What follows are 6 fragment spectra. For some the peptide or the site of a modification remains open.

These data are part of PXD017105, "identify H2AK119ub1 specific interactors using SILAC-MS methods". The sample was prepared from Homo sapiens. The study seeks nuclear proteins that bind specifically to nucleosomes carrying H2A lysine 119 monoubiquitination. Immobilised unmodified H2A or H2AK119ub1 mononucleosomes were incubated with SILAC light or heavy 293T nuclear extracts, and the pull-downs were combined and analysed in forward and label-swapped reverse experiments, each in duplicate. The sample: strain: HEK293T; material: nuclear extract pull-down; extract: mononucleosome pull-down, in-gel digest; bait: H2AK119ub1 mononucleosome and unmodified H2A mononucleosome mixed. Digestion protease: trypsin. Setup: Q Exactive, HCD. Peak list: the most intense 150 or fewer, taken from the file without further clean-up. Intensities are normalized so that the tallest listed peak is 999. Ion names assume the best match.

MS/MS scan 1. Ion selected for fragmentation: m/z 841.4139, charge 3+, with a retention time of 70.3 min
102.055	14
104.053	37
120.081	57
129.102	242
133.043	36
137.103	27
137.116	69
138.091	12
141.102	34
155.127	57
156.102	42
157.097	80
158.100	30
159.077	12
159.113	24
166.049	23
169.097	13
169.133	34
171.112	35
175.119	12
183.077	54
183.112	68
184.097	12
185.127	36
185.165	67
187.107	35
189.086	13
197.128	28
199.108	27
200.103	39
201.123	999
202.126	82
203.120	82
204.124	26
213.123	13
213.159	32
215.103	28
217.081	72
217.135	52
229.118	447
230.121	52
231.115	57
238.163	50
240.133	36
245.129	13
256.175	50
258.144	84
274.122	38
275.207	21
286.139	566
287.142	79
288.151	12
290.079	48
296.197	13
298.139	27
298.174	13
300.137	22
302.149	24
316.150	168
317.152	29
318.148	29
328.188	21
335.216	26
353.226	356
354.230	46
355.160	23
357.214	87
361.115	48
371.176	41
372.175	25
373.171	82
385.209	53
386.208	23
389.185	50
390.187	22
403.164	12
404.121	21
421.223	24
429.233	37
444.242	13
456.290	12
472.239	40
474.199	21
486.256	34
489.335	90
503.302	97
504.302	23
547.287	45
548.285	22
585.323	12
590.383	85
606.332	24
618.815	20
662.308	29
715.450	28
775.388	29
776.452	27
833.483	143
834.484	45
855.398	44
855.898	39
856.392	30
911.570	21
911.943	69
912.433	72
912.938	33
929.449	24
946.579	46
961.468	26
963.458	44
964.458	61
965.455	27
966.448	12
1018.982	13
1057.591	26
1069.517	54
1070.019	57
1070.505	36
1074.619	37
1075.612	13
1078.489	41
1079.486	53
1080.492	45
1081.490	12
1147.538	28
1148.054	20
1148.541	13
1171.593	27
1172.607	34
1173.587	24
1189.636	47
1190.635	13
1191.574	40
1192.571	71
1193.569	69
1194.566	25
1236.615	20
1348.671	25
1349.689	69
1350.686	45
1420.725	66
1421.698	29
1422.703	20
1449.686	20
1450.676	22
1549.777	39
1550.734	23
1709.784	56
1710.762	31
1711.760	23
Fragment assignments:
102.055: immonium E
129.102: int GV-CO
133.043: immonium C(cam)
137.116: y(1)-H2O
155.127: y(1)
157.097: int GV
171.112: int LG
185.165: int VL-CO
187.107: int DV-CO
189.086: int TD-CO
199.108: int PT
201.123: a(2)
202.126: a(2) 13C
213.159: int VL
215.103: int DV
217.081: int TD
229.118: b(2)
230.121: b(2) 13C
238.163: y(2)-H2O
256.175: y(2)
258.144: a(3)
274.122: int LC[Carbamidomethyl]
286.139: b(3)
287.142: b(3) 13C
290.079: int C[Carbamidomethyl]E
298.139: int VTD-H2O
316.150: int VTD
317.152: int VTD 13C
328.188: int DVL
335.216: y(3)-H2O
353.226: y(3)
354.230: y(3) 13C
357.214: a(4)
361.115: int C[Carbamidomethyl]EA
373.171: int GVTD
385.209: b(4)
403.164: int LC[Carbamidomethyl]E
404.121: int C[Carbamidomethyl]DQ
429.233: int TDVL
474.199: int LC[Carbamidomethyl]EA
486.256: b(5)
489.335: y(4)
590.383: y(5)
775.388: y(13)^2
776.452: y(6)
833.483: y(7)
834.484: y(7) 13C
855.398: y(14)^2
855.898: y(14)^2 13C
856.392: y(14)^2 13C2
911.943: y(15)^2
946.579: y(8)
961.468: y(16)^2
1018.982: y(17)^2
1057.591: y(9)-NH3
1069.517: y(18)^2
1070.019: y(18)^2 13C
1074.619: y(9)
1147.538: y(20)^2
1172.607: y(10)-NH3
1189.636: y(10)
1190.635: y(10) 13C
1349.689: y(11)
1350.686: y(11) 13C
1420.725: y(12)
1549.777: y(13)
1709.784: y(14)
Sequence: DLGVTDVLC[Carbamidomethyl]EAC[Carbamidomethyl]DQLGWTK[Label:13C(6)15N(2)]PTK[Label:13C(6)15N(2)]
Assignment confidence: 99%
Mods: carbamidomethylation on C9, carbamidomethylation on C12, a heavy SILAC label on K19 and a heavy SILAC label on K22 | Molecular formula: C95[13C]12H172N24[15N]4O37S2 | Neutral mass: 2521.220 Da

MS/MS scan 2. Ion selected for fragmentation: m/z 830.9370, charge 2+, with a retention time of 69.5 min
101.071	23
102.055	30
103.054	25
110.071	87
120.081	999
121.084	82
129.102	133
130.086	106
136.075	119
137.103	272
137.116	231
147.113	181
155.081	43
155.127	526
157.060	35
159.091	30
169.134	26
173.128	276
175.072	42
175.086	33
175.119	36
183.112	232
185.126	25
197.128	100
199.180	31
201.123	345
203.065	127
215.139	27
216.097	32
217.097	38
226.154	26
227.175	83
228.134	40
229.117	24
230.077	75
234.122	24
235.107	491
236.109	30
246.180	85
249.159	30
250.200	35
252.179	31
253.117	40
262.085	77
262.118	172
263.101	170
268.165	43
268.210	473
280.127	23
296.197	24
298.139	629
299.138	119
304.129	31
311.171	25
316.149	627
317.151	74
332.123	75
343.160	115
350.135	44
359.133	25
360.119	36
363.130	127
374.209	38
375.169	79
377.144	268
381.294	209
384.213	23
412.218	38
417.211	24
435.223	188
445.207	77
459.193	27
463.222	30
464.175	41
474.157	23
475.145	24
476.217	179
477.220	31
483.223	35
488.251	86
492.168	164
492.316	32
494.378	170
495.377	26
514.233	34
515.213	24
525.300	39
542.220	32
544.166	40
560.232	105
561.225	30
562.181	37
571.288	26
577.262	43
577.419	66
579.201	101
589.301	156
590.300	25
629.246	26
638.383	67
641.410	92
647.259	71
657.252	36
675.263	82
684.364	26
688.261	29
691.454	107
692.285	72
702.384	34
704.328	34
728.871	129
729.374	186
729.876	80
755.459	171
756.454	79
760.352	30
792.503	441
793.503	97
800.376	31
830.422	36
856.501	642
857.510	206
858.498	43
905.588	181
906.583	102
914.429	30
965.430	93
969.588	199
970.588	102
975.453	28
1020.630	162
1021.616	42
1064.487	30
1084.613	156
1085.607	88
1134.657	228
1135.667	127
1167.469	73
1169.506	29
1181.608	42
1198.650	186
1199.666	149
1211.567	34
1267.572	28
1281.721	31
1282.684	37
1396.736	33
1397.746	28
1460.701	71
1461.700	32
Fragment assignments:
120.081: immonium F
121.084: immonium F 13C
137.116: y(1)-H2O
155.127: y(1)
173.128: a(2)
175.072: int SD-CO
183.112: b(2)-H2O
197.128: int IT-H2O
199.180: int LL-CO
201.123: b(2)
203.065: int SD
215.139: int IT
216.097: int TN
227.175: int LL
229.117: int DI
230.077: int ND
234.122: int FN-CO
235.107: int DF-CO
236.109: int DF-CO 13C
250.200: y(2)-H2O
262.085: int NM[Oxidation]
262.118: int FN
263.101: int DF
268.210: y(2)
298.139: b(3)-H2O
316.149: b(3)
317.151: b(3) 13C
332.123: int SDF-H2O
343.160: int NDI
350.135: int SDF
363.130: int TNM[Oxidation]
374.209: int M[Oxidation]LL
375.169: int NM[Oxidation]L
377.144: int DFN
381.294: y(3)
435.223: a(4)
445.207: b(4)-H2O
463.222: b(4)
464.175: int SDFN
476.217: int ITNM[Oxidation]
477.220: int ITNM[Oxidation] 13C
488.251: int NM[Oxidation]LL
492.168: int DFND
494.378: y(4)
560.232: b(5)-NH3
577.262: b(5)
577.419: y(5)-CH4SO
641.410: y(5)
675.263: b(6)-NH3
691.454: y(6)-CH4SO
692.285: b(6)
755.459: y(6)
792.503: y(7)-CH4SO
793.503: y(7)-CH4SO 13C
856.501: y(7)
857.510: y(7) 13C
905.588: y(8)-CH4SO
906.583: y(8)-CH4SO 13C
969.588: y(8)
970.588: y(8) 13C
1084.613: y(9)
1134.657: y(10)-CH4SO
1135.667: y(10)-CH4SO 13C
1198.650: y(10)
1281.721: y(11)-CH4SO
Sequence: LSDFNDITNM[Oxidation]LLLK[Label:13C(6)15N(2)]
Assignment confidence: 99%
Mods: oxidation on M10 and a heavy SILAC label on K14 | Molecular formula: C67[13C]6H121N15[15N]2O24S | Neutral mass: 1659.859 Da

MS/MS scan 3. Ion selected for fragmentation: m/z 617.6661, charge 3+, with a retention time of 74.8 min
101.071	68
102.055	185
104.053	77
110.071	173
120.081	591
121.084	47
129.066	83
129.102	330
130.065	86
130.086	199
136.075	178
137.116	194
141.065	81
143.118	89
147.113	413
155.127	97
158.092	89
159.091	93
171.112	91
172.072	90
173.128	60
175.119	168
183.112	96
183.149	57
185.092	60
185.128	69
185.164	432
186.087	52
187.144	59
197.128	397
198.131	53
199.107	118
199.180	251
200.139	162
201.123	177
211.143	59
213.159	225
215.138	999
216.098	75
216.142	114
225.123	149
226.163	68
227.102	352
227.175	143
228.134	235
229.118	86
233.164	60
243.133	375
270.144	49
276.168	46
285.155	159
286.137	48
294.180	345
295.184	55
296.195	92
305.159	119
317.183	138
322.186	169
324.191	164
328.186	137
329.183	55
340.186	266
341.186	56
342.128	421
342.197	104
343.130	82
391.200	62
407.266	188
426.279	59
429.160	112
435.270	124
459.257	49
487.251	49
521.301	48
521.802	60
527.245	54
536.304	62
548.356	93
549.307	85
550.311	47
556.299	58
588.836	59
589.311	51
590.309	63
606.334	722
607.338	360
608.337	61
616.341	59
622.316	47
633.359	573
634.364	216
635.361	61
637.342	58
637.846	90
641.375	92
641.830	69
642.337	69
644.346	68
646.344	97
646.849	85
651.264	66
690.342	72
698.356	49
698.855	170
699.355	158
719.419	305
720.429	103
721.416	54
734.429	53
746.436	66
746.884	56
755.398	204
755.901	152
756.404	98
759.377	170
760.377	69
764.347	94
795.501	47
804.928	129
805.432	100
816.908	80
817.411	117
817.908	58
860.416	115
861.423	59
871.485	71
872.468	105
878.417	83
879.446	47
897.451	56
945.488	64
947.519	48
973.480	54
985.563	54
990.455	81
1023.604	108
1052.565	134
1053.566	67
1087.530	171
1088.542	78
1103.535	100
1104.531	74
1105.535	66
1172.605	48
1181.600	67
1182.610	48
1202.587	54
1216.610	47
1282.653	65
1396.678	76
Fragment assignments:
102.055: a(1)
120.081: immonium F
121.084: immonium F 13C
129.102: y(1)-H2O
130.086: y(1)-NH3
147.113: y(1)
215.138: a(2)
216.142: a(2) 13C
225.123: b(2)-H2O
243.133: b(2)
276.168: y(2)-H2O
285.155: int GIN
294.180: y(2)
295.184: y(2) 13C
317.183: y(5)^2
324.191: b(3)-H2O
329.183: int LNT
340.186: int LPE
341.186: int LPE 13C
342.197: b(3)
407.266: y(3)
487.251: int PELF
536.304: y(4)
633.359: y(5)
634.364: y(5) 13C
635.361: y(5) 13C2
641.830: y(11)^2
642.337: y(11)^2 13C
690.342: y(12)-NH3^2
698.855: y(12)^2
699.355: y(12)^2 13C
746.436: y(6)
746.884: y(13)-NH3^2
755.398: y(13)^2
755.901: y(13)^2 13C
756.404: y(13)^2 13C2
804.928: y(14)^2
805.432: y(14)^2 13C
860.416: b(8)-H2O
861.423: b(8)-H2O 13C
878.417: b(8)
973.480: b(9)-H2O
1087.530: b(10)-H2O
1088.542: b(10)-H2O 13C
1181.600: y(10)
1182.610: y(10) 13C
1282.653: y(11)
Sequence: ELVLNTEGINLPELFK, carrying a sodium ion in place of a proton (+21.982 Da) at an undetermined site
Assignment confidence: 90%
Neutral mass: 1849.976 Da

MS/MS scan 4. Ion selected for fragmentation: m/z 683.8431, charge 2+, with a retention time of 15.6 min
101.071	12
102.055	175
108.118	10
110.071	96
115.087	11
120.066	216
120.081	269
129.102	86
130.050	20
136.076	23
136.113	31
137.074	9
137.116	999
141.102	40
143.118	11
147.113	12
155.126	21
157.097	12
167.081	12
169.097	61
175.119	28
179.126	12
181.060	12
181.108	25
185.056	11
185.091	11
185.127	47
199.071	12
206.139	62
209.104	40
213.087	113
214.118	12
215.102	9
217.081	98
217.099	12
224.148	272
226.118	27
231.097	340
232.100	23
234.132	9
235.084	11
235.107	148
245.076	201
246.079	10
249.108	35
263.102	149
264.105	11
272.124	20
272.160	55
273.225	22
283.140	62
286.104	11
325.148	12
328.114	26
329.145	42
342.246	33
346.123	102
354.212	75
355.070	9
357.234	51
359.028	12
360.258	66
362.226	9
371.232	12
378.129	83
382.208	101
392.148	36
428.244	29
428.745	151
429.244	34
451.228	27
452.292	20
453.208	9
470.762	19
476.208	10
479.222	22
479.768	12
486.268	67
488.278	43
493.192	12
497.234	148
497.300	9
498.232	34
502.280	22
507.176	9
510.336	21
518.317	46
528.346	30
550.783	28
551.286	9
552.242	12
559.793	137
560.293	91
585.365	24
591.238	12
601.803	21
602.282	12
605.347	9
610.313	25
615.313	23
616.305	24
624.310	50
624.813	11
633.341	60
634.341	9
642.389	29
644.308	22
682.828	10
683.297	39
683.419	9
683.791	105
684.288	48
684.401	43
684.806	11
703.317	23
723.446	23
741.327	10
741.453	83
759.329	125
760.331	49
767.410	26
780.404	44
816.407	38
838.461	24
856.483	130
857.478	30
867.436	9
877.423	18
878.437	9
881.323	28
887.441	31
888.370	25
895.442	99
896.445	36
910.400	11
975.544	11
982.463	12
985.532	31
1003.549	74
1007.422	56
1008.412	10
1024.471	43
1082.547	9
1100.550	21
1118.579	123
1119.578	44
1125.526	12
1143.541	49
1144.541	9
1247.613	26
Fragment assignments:
102.055: y(1)-H2O
120.066: y(1)
120.081: immonium F
129.102: int GV-CO
141.102: int PA-CO
157.097: int GV
169.097: int PA
206.139: b(2)-H2O
214.118: int GGV
215.102: int VD
217.081: int DE-CO
224.148: b(2)
226.118: int PAG
231.097: y(2)-H2O
232.100: y(2)-H2O 13C
235.107: int DF-CO
245.076: int DE
246.079: int DE 13C
249.108: y(2)
263.102: int DF
264.105: int DF 13C
272.124: int GVD
273.225: int K[Label:13C(6)15N(2)]K[Label:13C(6)15N(2)]
283.140: int PAGG
329.145: int GGVD
342.246: b(3)-H2O
346.123: y(3)-H2O
360.258: b(3)
362.226: b(8)-H2O^2
371.232: b(8)^2
378.129: int DFD
382.208: int PAGGV
428.745: b(9)^2
429.244: b(9)^2 13C
493.192: y(4)-H2O
497.234: int PAGGVD
502.280: b(10)^2
510.336: b(5)-H2O
528.346: b(5)
550.783: b(11)-H2O^2
551.286: b(11)-H2O^2 13C
559.793: b(11)^2
560.293: b(11)^2 13C
585.365: b(6)
615.313: b(12)-H2O^2
624.310: b(12)^2
624.813: b(12)^2 13C
642.389: b(7)
723.446: b(8)-H2O
741.453: b(8)
838.461: b(9)-H2O
856.483: b(9)
985.532: b(10)-H2O
1003.549: b(10)
1007.422: y(10)
1100.550: b(11)-H2O
1118.579: b(11)
1119.578: b(11) 13C
1125.526: y(11)-H2O
1143.541: y(11)
1144.541: y(11) 13C
1247.613: b(12)
Sequence: SK[Label:13C(6)15N(2)]K[Label:13C(6)15N(2)]PAGGVDFDET
Assignment confidence: 99%
Mods: a heavy SILAC label on K2 and a heavy SILAC label on K3 | Molecular formula: C46[13C]12H91N11[15N]4O22 | Neutral mass: 1365.672 Da

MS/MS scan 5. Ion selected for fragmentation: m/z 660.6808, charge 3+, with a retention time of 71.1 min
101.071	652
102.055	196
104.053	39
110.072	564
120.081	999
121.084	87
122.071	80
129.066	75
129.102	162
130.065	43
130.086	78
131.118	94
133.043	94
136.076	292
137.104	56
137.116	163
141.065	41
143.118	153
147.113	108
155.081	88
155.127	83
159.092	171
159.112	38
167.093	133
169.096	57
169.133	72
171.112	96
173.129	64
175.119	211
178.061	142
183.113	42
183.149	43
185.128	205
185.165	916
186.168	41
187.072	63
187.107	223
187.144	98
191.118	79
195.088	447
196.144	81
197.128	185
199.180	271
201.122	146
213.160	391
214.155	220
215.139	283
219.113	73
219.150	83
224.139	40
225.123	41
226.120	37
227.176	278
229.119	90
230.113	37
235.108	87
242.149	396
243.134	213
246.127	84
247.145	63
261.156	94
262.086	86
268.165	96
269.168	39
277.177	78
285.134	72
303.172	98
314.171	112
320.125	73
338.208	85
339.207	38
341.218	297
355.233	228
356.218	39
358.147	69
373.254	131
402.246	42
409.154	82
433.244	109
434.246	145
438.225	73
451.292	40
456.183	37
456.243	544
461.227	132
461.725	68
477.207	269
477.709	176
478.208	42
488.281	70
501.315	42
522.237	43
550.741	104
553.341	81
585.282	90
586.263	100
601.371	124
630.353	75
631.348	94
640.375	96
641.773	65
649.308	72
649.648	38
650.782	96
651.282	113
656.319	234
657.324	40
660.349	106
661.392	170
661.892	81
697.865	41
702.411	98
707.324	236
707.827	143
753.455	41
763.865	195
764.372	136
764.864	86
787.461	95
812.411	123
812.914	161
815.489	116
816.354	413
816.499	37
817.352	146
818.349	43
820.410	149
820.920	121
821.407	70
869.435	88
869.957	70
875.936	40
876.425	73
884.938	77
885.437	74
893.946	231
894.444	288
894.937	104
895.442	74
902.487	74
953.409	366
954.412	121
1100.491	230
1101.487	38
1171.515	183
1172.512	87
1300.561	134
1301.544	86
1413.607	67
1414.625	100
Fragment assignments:
101.071: immonium Q
102.055: immonium E
110.072: immonium H
120.081: immonium F
121.084: immonium F 13C
133.043: immonium C(cam)
185.128: y(1)
185.165: a(2)
186.168: a(2) 13C
213.160: b(2)
314.171: int LEA
338.208: int LLE-H2O
341.218: b(3)
355.233: int LQL
356.218: int LLE
438.225: y(4)-H2O
456.243: y(4)
477.207: y(8)^2
477.709: y(8)^2 13C
478.208: y(8)^2 13C2
550.741: y(9)^2
585.282: y(5)
586.263: y(10)^2
641.773: y(11)-H2O^2
650.782: y(11)^2
651.282: y(11)^2 13C
656.319: y(6)
657.324: y(6) 13C
707.324: y(12)^2
707.827: y(12)^2 13C
763.865: y(13)^2
764.372: y(13)^2 13C
816.354: y(7)
817.352: y(7) 13C
818.349: y(7) 13C2
820.410: y(14)^2
875.936: y(15)-NH3^2
953.409: y(8)
954.412: y(8) 13C
1100.491: y(9)
1101.487: y(9) 13C
1171.515: y(10)
1172.512: y(10) 13C
1300.561: y(11)
Sequence: VLQLLLEAFHC[Carbamidomethyl]AEPSSR[Label:13C(6)15N(4)]
Assignment confidence: 99%
Mods: carbamidomethylation on C11 and a heavy SILAC label on R17 | Molecular formula: C81[13C]6H140N20[15N]4O26S | Neutral mass: 1979.021 Da

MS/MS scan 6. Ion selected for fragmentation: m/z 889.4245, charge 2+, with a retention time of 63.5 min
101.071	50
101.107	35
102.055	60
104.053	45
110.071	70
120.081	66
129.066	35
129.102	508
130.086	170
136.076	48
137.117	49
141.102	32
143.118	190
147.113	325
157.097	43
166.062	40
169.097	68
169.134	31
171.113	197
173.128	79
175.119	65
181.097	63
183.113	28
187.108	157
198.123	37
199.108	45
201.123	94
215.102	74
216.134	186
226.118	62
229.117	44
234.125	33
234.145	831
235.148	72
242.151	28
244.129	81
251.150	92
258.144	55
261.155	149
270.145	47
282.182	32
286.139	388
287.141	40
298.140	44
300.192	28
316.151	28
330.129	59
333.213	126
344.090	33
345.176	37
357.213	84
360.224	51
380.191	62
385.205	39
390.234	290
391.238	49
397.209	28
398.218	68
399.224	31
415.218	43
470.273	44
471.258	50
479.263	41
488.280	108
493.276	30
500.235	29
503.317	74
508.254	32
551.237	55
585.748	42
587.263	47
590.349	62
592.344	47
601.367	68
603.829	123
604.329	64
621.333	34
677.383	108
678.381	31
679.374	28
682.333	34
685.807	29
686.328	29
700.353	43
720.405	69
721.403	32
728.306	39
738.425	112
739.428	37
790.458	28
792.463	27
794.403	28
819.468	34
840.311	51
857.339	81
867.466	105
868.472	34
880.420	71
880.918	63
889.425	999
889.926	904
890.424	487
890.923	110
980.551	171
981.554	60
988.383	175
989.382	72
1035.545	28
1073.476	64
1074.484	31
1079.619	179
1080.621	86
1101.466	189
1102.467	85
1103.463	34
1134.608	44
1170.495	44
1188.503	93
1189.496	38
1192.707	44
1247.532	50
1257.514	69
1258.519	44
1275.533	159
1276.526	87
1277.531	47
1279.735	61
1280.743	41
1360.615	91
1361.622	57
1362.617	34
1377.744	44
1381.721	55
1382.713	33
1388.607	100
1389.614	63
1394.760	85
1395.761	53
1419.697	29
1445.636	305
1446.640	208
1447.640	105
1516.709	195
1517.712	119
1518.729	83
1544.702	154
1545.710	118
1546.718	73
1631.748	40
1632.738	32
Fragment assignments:
101.107: immonium K
102.055: immonium E
104.053: immonium M
129.102: y(1)-H2O
130.086: y(1)-NH3
143.118: int LG-CO
147.113: y(1)
157.097: int GV
169.097: int VS-H2O
171.113: int LG
173.128: int IS-CO
183.113: int IS-H2O
187.108: int VS
201.123: int IS
216.134: y(2)-H2O
226.118: int GVS-H2O
229.117: int ID
234.145: y(2)
235.148: y(2) 13C
244.129: int GVS
258.144: int SLG
333.213: y(3)
344.090: b(3)
345.176: int SSLG
357.213: int SLGV
390.234: y(4)
391.238: y(4) 13C
503.317: y(5)
551.237: b(9)^2
585.748: b(10)-H2O^2
590.349: y(6)
603.829: y(11)^2
604.329: y(11)^2 13C
677.383: y(7)
678.381: y(7) 13C
685.807: b(12)-H2O^2
728.306: b(6)
790.458: y(8)
840.311: b(7)-NH3
857.339: b(7)
880.420: parent-H2O^2
880.918: parent-H2O^2 13C
889.425: parent^2
889.926: parent^2 13C
890.424: parent^2 13C2
890.923: parent^2 13C3
988.383: b(8)
989.382: b(8) 13C
1073.476: a(9)
1074.484: a(9) 13C
1101.466: b(9)
1102.467: b(9) 13C
1103.463: b(9) 13C2
1170.495: b(10)-H2O
1188.503: b(10)
1247.532: a(11)
1257.514: b(11)-H2O
1258.519: b(11)-H2O 13C
1275.533: b(11)
1276.526: b(11) 13C
1277.531: b(11) 13C2
1360.615: a(12)
1361.622: a(12) 13C
1362.617: a(12) 13C2
1388.607: b(12)
1389.614: b(12) 13C
1445.636: b(13)
1446.640: b(13) 13C
1447.640: b(13) 13C2
1516.709: a(14)
1517.712: a(14) 13C
1518.729: a(14) 13C2
1544.702: b(14)
1545.710: b(14) 13C
1546.718: b(14) 13C2
1631.748: b(15)
1632.738: b(15) 13C
Sequence: C[Pyro-carbamidomethyl]AEIDREMISSLGVSK
Assignment confidence: 70%
Neutral mass: 1776.834 Da